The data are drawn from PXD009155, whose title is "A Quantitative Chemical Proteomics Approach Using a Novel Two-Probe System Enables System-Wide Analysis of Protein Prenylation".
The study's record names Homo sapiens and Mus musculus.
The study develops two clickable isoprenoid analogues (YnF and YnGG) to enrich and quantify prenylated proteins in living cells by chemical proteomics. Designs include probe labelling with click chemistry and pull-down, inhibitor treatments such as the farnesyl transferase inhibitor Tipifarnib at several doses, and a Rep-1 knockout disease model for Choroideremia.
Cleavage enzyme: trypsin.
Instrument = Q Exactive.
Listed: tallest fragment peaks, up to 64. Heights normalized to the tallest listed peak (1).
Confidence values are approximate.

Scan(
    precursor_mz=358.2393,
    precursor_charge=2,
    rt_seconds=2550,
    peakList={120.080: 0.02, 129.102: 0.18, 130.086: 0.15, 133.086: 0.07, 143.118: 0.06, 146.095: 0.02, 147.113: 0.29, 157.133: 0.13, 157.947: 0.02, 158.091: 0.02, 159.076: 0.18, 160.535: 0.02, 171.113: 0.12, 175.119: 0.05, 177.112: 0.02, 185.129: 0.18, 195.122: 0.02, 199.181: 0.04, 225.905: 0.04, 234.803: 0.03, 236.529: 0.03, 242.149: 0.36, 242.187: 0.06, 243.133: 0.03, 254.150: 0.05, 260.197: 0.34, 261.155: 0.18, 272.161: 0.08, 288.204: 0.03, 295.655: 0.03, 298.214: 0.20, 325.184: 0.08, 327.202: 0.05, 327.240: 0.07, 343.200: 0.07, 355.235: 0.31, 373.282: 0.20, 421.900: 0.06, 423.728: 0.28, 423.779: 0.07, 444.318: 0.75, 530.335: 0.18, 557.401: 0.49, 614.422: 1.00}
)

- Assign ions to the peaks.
  147.11 (y1 +K), 260.20 (y2 +I), 373.28 (y3 +L), 444.32 (y4 +A), 557.40 (y5 +L), 614.42 (y6 +G), 159.08 (b2 +TG), 272.16 (b3 +L), 343.20 (b4 +A), 129.10 (y1-H2O), 130.09 (y1-NH3), 242.19 (y2-H2O), 254.15 (b3-H2O), 325.18 (b4-H2O), 143.12 (int. GL-CO), 157.13 (int. LA-CO), 171.11 (int. GL), 185.13 (int. LA), 242.15 (int. GLA), 298.21 (int. LAL), 355.24 (int. GLAL)

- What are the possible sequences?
  TGLALIK
Match confidence: 0.99

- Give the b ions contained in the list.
  b2, b3 and b4.

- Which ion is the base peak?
  The peak at m/z 614.422 comes from y6, that is, the last 6 residues (GLALIK), charge 1+.